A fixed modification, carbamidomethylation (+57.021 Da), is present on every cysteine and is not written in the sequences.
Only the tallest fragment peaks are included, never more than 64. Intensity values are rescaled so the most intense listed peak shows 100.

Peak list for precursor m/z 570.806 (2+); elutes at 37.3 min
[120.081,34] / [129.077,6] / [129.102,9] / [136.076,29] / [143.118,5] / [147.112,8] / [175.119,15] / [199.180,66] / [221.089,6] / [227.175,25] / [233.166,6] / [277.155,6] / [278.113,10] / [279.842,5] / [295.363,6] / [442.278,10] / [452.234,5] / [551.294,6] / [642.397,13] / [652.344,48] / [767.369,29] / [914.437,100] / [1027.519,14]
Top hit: ILFDTVNYR
Match confidence: 99%
PTMs: none | Calculated mass: 1139.5975 Da | Observed mass: 1139.597 Da | Order taken from the database: V6-Y8
Marked peaks:
- 120.081: F immonium
- 136.076: Y immonium
- 175.119: y1
- 199.180: a2
- 227.175: b2
- 278.113: int. NY
- 551.294: y4
- 652.344: y5
- 767.369: y6
- 914.437: y7
- 1027.519: y8

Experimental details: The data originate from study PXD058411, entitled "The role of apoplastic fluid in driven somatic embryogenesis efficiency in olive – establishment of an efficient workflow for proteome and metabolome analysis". The sample is from Olea europaea subsp. europaea. Sample details: strain: cultivar Galega vulgar, embryogenic line; material: conditioned culture medium (secretome). The digest was prepared with trypsin. The measurements were made on Orbitrap Exploris 240.